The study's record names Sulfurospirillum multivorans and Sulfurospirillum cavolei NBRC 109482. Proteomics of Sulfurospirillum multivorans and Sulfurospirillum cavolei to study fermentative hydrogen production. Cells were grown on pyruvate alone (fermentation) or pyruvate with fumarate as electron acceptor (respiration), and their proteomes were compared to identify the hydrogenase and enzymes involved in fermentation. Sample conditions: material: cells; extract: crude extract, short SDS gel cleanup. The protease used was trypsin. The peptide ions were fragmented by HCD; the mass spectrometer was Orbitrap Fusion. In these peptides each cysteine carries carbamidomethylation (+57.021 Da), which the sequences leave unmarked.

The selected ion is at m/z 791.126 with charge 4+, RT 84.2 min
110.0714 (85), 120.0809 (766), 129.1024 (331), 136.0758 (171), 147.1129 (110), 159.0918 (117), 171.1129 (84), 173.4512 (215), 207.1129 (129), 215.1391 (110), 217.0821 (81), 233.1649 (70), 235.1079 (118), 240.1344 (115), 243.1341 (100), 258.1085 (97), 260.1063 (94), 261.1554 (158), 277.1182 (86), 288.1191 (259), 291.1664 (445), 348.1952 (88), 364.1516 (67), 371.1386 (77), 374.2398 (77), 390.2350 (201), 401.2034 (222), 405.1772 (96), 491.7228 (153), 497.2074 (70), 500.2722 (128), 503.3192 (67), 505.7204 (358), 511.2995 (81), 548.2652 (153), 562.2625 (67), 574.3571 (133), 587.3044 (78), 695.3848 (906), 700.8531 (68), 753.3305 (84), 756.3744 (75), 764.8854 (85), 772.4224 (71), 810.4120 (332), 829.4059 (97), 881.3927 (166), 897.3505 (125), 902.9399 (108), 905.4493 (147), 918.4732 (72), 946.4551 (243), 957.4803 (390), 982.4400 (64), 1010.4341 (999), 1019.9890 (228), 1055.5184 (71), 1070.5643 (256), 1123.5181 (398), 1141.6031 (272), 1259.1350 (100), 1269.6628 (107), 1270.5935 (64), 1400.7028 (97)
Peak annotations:
1010.43	b9
695.38	y6
120.08	imm. F
1123.52	b10
957.48	y8
505.72	b9^2+
810.41	y7
129.10	y1-H2O
1141.60	y10
1070.56	y9
946.46	y16^2+
1019.99	y17^2+
881.39	b8
261.16	y2
207.11	int FS-CO
235.11	int FS
159.09	imm. W
147.11	y1
215.14	int EI-CO
902.94	y15^2+
1269.66	y11
243.13	int EI
1400.70	y12
258.11	int QE
829.41	y14^2+
405.18	int FEQ
260.11	int QM
348.20	y6^2+
277.12	int FE
764.89	y13^2+
110.07	imm. H
171.11	b2
753.33	b7
511.30	y4
374.24	y3
756.37	y13-NH3^2+
497.21	b9-NH3^2+
700.85	y12^2+
562.26	b10^2+
364.15	int SFE
1270.59	b11
982.44	a9
Plausible peptides:
- LGWSHGDQEIFSFEQMQALFDPSHINK | high
Calculated mass: 3160.4713 Da | Intensity explained: 73% | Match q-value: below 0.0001 | Source protein: Glutamate--tRNA ligase (gltX2, A0AA86E0Z8) | Protein positions: 267-293 | Protein's organism: Sulfurospirillum multivorans | Observed mass: 3160.475 Da | Residues whose order the peaks leave open: L1-G2, W3-D7, P22-S23